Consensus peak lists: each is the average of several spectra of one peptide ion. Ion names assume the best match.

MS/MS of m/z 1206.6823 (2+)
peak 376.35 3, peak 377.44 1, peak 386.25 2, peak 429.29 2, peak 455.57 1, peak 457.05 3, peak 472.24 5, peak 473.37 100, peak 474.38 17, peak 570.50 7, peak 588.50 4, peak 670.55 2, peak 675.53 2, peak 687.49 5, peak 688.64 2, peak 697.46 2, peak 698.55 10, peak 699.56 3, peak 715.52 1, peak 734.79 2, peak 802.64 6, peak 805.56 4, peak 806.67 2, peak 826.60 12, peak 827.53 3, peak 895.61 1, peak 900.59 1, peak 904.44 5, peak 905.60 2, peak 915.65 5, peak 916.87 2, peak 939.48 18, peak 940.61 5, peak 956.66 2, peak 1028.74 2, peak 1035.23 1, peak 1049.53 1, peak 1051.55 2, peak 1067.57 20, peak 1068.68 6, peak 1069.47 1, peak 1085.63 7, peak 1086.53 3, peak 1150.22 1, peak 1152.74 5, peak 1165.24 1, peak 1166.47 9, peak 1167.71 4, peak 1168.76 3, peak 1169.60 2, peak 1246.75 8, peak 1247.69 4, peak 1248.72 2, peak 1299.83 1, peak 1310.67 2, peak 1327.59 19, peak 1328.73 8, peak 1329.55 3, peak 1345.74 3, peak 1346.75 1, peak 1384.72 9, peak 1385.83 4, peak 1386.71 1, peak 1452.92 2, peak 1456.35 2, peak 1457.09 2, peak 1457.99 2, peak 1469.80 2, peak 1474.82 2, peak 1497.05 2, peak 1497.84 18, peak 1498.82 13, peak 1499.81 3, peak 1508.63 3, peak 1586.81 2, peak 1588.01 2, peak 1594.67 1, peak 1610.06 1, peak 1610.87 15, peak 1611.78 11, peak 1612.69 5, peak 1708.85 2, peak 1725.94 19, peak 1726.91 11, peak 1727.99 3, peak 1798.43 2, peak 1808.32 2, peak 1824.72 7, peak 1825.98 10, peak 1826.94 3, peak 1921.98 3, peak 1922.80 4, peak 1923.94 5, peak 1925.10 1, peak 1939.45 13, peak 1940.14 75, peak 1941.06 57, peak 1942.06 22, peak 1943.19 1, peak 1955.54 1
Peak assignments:
376.35	y1
473.37	y2
474.38	y2 isotope
570.50	b3
588.50	y3
687.49	y4
688.64	y4 isotope
698.55	b4
699.56	b4 isotope
802.64	y5
826.60	b5
827.53	b5 isotope
915.65	y6
939.48	b6
940.61	b6 isotope
1067.57	b7
1085.63	y8
1086.53	y8 isotope
1327.59	b9
1345.74	y10
1346.75	y10 isotope
1384.72	b10
1385.83	b10 isotope
1469.80	a11
1497.84	b11
1498.82	b11 isotope
1610.87	b12
1611.78	b12 isotope
1725.94	b13
1726.91	b13 isotope
1825.98	y14-NH3
1826.94	y14-NH3 isotope
1921.98	b15-H2O
1940.14	b15
1941.06	b15 isotope
Rank 1: (tmt)-NILQQLQEMGIIDVDPK(tmt)
P(correct): 0.99
Chemical formula: C101[13C]8H184N24[15N]2O32S; Calculated monoisotopic mass: 2411.3500 Da; Share of listed intensity explained: 71%; Stretches of unproven order: N1-L3, E8-M9

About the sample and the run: Sample: Zea mays. Peptides were fragmented with CID. Fragments were measured at unit resolution, so match them within 0.5 m/z.